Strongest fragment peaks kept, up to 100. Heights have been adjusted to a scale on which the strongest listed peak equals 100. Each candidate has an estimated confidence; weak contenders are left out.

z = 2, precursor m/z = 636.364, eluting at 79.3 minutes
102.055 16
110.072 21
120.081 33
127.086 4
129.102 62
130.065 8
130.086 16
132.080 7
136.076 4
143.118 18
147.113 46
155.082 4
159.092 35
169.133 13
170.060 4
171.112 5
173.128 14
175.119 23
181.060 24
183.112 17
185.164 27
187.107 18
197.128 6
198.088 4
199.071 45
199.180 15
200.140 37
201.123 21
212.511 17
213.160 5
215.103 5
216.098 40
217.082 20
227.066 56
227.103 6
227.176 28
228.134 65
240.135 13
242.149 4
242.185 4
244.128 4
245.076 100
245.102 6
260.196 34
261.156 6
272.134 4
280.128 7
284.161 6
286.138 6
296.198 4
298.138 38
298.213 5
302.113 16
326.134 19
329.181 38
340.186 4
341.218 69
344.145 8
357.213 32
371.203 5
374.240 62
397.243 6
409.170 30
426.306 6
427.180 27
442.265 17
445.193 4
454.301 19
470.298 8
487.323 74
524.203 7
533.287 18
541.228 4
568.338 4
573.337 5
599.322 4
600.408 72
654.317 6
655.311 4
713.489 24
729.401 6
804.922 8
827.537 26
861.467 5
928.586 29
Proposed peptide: EDVTNIILNIK (confidence 0.99)
Precursor neutral mass: 1270.713 Da
Peak identities:
245.076 → b2
487.323 → y4
600.408 → y5
341.218 → internal NII
228.134 → internal NI
374.240 → y3
129.102 → y1-H2O
227.066 → b2-H2O
147.113 → y1
216.098 → internal TN
329.181 → internal TNI
200.140 → internal NI-CO
260.196 → y2
357.213 → y3-NH3
928.586 → y8
227.176 → internal II
427.180 → b4-H2O
827.537 → y7
713.489 → y6
201.123 → internal VT
217.082 → a2
454.301 → internal NIIL
326.134 → b3-H2O
187.107 → internal DV-CO
442.265 → internal TNII
183.112 → internal VT-H2O
102.055 → a1
130.086 → y1-NH3
199.180 → internal II-CO
173.128 → internal VT-CO
470.298 → y4-NH3
344.145 → b3
215.103 → internal DV
198.088 → internal TN-H2O
445.193 → b4
541.228 → b5-H2O
242.185 → y2-H2O

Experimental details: organism=Hyphomicrobium sp. MC8b. Sample details: strain: MC8b; material: cells; medium: mineral minimal medium; time: exponential phase; genome: PRJEB40967. Proteins were digested with trypsin. The mass spectrometer was Q Exactive HF.